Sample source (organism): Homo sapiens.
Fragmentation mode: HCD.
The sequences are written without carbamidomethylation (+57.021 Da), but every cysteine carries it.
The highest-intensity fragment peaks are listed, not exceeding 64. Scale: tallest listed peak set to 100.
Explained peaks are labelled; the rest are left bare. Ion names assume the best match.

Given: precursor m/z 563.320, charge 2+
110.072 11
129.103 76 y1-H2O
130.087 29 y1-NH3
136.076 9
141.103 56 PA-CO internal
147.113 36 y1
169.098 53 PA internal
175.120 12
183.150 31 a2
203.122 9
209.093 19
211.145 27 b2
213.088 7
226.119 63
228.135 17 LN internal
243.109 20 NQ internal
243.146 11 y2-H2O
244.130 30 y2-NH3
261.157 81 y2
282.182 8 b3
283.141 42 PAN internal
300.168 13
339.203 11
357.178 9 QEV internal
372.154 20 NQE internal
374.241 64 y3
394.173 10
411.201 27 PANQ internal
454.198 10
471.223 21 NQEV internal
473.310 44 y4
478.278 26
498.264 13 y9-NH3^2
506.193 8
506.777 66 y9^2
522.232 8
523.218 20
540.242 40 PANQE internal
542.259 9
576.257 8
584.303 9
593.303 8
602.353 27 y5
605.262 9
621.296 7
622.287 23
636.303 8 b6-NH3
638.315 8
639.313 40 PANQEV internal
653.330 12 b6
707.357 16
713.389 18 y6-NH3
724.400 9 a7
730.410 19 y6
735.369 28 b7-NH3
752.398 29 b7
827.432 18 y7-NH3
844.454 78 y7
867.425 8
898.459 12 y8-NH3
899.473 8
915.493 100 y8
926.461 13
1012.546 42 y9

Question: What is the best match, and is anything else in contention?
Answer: IPANQEVLNK
Posterior probability: 99%

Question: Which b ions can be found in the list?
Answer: b2, b3, b6 and b7.

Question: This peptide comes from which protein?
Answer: Adenylosuccinate synthetase isozyme 2 (ADSS2, P30520), residues 388 to 397.